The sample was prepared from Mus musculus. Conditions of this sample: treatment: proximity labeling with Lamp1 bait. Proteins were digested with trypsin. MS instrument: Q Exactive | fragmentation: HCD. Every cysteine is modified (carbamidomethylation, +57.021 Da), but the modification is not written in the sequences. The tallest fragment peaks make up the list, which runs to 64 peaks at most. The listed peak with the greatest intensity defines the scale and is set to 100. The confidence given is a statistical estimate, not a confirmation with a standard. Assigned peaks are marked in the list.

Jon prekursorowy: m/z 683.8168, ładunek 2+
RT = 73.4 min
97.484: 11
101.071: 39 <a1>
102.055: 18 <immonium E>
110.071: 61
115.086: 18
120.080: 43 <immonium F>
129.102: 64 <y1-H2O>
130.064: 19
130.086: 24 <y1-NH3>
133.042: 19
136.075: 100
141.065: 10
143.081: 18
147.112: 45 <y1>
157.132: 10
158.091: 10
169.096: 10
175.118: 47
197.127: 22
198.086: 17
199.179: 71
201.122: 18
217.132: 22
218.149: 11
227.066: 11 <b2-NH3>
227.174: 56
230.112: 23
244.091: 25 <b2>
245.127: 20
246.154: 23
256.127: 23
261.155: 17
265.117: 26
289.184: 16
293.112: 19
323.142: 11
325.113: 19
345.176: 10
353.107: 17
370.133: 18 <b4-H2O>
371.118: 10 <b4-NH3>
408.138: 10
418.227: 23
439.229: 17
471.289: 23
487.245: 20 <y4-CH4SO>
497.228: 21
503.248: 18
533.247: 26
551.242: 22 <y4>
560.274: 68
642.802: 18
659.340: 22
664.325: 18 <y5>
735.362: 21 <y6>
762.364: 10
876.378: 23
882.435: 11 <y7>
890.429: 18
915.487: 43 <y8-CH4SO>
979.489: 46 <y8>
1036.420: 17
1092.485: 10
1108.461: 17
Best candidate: QDGSPFAIEQM[+15.9949]K
Chance of being right: 0.99
Modified residues: oxidation on M11
Formula: C58H91N15O21S
Monoisotopic mass: 1365.6235 Da
Intensity explained: 30%
Source protein: 3-hydroxyisobutyryl-CoA hydrolase, mitochondrial (Hibch, Q8QZS1)
Position in protein: 285-296